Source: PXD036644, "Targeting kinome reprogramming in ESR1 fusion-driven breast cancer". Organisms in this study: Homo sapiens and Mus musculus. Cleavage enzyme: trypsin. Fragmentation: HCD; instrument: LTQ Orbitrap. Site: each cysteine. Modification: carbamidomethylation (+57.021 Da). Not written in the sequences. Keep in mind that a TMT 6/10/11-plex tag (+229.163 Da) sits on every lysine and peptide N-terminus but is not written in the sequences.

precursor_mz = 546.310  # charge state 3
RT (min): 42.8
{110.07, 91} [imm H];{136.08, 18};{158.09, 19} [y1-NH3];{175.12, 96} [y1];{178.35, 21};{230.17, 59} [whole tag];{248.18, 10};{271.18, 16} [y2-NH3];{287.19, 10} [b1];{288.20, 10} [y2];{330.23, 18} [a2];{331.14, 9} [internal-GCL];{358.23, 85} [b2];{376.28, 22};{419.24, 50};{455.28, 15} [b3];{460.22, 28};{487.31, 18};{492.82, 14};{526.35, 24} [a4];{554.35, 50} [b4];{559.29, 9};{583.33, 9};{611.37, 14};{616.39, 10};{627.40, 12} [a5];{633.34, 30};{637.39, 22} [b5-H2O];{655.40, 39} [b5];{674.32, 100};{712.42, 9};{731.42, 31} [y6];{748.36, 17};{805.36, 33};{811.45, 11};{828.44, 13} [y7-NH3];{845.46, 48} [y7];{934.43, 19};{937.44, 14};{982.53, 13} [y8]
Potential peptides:
* GAPVTHNGCLLLR (confidence 99%)
PTMs: only the fixed ones
Formula: C68[13C]4H122N21[15N]O19S
Monoisotopic mass: 1635.9082 Da
Cleavages seen: 9 of 12
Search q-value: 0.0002
Residues whose order the peaks leave open: G8-L11